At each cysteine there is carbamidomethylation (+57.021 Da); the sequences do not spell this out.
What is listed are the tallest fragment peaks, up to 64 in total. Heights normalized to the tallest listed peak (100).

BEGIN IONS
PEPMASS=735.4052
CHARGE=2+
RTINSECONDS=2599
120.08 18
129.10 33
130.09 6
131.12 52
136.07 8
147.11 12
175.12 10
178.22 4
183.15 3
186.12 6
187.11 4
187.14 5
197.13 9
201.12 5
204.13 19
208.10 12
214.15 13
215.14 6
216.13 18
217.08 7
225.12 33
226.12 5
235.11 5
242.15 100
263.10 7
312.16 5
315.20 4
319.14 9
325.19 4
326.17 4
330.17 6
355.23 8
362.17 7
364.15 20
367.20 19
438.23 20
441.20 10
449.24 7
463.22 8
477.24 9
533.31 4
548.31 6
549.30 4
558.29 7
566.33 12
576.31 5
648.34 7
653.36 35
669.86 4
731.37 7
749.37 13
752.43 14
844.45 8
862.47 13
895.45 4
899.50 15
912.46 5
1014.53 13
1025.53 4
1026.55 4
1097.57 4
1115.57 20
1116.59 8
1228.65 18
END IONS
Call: LQLTDFVSKAYGK [very high]
Mods: none
Formula: C68H108N16O20
Calculated mass: 1468.7926 Da
Precursor mass error: +2.2 ppm
Intensity explained: 71%
Backbone bonds with an ion: 11 of 12
Stretches of unproven order: L1-Q2
What each peak is:
imm(F): 120.08
y1-H2O+: 129.10
y1-NH3+: 130.09
imm(Y): 136.07
y1+: 147.11
y2-H2O+: 186.12
y2-NH3+: 187.11
internal LT-CO: 187.14
internal LT-H2O: 197.13
y2+: 204.13
a2+: 214.15
internal LT: 215.14
internal SK: 216.13
internal TD: 217.08
b2-NH3+: 225.12
internal AY: 235.11
b2+: 242.15
internal DF: 263.10
internal VSK: 315.20
b3+: 355.23
internal DFV: 362.17
internal TDF: 364.15
y3+: 367.20
y4+: 438.23
internal TDFV: 463.22
internal LTDF: 477.24
y5-NH3+: 549.30
y10++: 558.29
y5+: 566.33
y6+: 653.36
y12-H2O++: 669.86
y7+: 752.43
y8+: 899.50
y9+: 1014.53
y10-H2O+: 1097.57
y10+: 1115.57
y11+: 1228.65

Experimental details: Recorded for this sample: run type: standard. Fragmentation technique: HCD. Sample: chemically synthesised peptides.